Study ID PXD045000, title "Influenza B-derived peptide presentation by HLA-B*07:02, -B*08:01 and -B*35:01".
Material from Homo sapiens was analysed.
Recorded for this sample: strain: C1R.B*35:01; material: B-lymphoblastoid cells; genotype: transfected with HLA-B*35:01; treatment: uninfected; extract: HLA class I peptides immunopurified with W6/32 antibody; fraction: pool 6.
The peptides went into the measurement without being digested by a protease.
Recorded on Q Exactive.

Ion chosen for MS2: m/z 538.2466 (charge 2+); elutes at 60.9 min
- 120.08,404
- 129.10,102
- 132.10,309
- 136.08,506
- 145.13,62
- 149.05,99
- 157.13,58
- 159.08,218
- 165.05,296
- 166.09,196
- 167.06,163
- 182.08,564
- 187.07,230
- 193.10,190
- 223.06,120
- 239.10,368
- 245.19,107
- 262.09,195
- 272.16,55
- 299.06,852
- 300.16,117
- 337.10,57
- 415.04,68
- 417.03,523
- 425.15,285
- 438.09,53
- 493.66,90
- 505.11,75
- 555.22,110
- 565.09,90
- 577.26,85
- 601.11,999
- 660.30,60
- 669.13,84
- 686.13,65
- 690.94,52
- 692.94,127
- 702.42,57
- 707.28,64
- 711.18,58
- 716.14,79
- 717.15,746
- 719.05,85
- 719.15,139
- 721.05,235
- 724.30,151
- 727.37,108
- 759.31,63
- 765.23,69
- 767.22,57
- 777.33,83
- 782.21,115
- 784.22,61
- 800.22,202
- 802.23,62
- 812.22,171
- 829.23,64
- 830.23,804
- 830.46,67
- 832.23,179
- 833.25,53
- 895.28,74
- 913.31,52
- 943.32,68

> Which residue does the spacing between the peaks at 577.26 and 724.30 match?
For a gap of 147.04, the match is methionine (M) with oxidation, with residue mass 147.04.

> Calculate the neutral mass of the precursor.
It is 1074.479 Da, since (m/z − 1.00728) × 2 gives that value.

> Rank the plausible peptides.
{"DAIYNM(ox)IGY": 0.99}

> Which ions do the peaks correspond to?
182.08: y1
136.08: imm Y
239.10: y2
425.15: YNM(ox) internal
187.07: b2
159.08: a2
724.30: b6
300.16: b3
577.26: b5
707.28: b6-NH3
759.31: y6-NH3
660.30: b6-CH4SO
272.16: a3

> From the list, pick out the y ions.
y1 and y2.

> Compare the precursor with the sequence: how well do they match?
Error +8.8 ppm vs. calculated m/z 538.2419.